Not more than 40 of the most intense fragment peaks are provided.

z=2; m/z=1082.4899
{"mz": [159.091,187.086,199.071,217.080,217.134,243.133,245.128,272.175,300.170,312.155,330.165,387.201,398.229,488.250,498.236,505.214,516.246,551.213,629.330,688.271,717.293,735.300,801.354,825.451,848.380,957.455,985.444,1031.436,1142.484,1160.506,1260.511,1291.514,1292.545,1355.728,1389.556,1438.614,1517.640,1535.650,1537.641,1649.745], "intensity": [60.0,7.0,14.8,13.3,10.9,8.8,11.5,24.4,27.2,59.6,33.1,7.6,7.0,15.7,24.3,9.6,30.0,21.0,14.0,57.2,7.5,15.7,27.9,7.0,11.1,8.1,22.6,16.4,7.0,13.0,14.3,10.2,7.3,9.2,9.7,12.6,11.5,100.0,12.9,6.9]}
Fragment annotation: y4 551.213, y5 688.271, y6 801.354, y8 1031.436, y10 1291.514, y11 1438.614, y12 1535.650, b2 217.080, b3 330.165, b4 516.246, b5 629.330, y9-H2O 1142.484, y12-H2O 1517.640, b2-H2O 199.071, b3-H2O 312.155, b4-H2O 498.236, a4 488.250, PF-CO internal 217.134, EL internal 243.133, PF internal 245.128, IW-CO internal 272.175, IW internal 300.170, SIW internal 387.201, PFME internal 505.214, PFMETE internal 735.300, immonium W 159.091
Putative IDs: {"ESIWLPFMETELHC[Carbamidomethyl]DEK": "99%"}
Calculated mass: 2162.9653 Da | Error: -0.0 ppm | Intensity explained: 82% | Bond coverage: 10 of 16 | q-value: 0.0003

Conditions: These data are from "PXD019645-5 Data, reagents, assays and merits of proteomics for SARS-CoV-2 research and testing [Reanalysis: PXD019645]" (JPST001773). Proteolytic enzyme: trypsin. Instrument for these spectra: Orbitrap Fusion Lumos.